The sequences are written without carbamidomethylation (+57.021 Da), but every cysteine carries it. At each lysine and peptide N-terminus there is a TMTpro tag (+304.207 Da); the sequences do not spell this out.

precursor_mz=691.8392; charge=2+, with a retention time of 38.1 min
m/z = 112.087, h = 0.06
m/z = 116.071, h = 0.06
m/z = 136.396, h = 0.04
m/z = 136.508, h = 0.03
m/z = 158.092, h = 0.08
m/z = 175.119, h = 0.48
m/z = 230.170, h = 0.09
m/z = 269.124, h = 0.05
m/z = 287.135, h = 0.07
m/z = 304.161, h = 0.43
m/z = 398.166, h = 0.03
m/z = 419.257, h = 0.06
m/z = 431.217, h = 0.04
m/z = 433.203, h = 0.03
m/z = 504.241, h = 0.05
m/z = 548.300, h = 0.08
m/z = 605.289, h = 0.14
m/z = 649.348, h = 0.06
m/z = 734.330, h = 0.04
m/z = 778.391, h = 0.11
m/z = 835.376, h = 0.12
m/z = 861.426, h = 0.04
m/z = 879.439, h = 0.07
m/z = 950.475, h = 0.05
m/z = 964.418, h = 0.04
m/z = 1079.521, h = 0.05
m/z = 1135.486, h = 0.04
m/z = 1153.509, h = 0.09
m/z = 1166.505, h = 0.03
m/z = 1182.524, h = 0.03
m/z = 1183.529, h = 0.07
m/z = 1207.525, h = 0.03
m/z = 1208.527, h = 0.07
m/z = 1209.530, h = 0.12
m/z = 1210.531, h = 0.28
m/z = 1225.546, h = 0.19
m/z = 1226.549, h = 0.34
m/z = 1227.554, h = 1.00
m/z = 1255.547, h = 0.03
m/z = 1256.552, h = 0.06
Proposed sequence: NETETAEER (99%)
Modified residues: only the fixed ones | Molecular formula: C49[13C]7H92N14[15N]2O24 | Precursor error: -0.5 ppm | Matched intensity: 43% | Bonds covered: 8 of 8 | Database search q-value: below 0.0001 | Source protein: Golgin subfamily B member 1 (GOLGB1, Q14789)
Ion assignments:
112.087 → imm(R-NH3)
158.092 → y1-NH3
175.119 → y1
287.135 → y2-NH3
304.161 → y2
419.257 → b1
433.203 → y3
504.241 → y4
548.300 → b2
605.289 → y5
649.348 → b3
734.330 → y6
778.391 → b4
835.376 → y7
861.426 → b5-H2O
879.439 → b5
950.475 → b6
964.418 → y8
1079.521 → b7

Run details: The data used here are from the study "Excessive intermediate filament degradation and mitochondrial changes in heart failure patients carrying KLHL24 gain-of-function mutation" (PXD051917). Origin (species): Homo sapiens. Proteolysis was carried out with trypsin. Instrument: Orbitrap Exploris 480; fragmentation: HCD.